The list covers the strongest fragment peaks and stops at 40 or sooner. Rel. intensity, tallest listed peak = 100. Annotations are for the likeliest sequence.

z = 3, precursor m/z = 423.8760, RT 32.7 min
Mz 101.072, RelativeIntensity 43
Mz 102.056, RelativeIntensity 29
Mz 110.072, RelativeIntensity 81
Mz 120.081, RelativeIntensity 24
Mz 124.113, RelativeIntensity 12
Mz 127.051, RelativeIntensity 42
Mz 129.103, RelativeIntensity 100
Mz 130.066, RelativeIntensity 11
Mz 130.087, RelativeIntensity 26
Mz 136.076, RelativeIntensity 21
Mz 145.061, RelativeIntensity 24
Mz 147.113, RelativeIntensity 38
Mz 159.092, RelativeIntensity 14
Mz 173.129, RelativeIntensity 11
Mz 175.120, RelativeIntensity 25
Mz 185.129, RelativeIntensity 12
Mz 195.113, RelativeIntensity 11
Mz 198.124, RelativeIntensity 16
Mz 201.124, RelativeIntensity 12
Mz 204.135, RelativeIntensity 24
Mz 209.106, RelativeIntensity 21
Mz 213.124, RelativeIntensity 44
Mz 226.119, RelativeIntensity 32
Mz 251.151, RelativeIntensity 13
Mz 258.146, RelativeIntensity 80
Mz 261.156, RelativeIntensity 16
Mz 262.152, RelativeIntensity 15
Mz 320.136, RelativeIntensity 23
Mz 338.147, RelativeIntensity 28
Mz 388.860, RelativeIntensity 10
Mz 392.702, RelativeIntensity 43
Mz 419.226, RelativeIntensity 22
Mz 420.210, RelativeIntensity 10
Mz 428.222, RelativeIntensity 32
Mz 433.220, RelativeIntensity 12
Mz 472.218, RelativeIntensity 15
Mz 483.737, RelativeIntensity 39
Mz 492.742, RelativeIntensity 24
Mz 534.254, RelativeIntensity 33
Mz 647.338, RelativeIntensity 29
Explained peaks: 102.056: imm E; 110.072: imm H; 129.103: y1-H2O; 130.087: y1-NH3; 145.061: a1; 147.113: y1; 209.106: int(AH); 251.151: int(HI); 258.146: a2; 261.156: y2; 320.136: int(EAH-H2O); 338.147: int(EAH); 392.702: y7++; 419.226: y4; 428.222: y8++; 483.737: y9-H2O++; 492.742: y9++; 534.254: y5; 647.338: y6
Match: [Carbamidomethyl]-DLEAHIDSANK
Certainty: 0.60
Also possible: D[Carbamidomethyl]LEAHIDSANK (confidence 0.05)
Same sequence; the site is what is uncertain.

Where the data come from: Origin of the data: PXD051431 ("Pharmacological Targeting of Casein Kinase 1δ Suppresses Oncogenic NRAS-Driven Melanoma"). Species of origin: Homo sapiens. Experimental condition: strain: SK-MEL-103; material: cells; treatment: bait: FLAG-S-NRAS Q61R; extract: tandem affinity purification (anti-FLAG then S-protein). Digest: trypsin. Fragmentation by HCD; spectra measured on Q Exactive.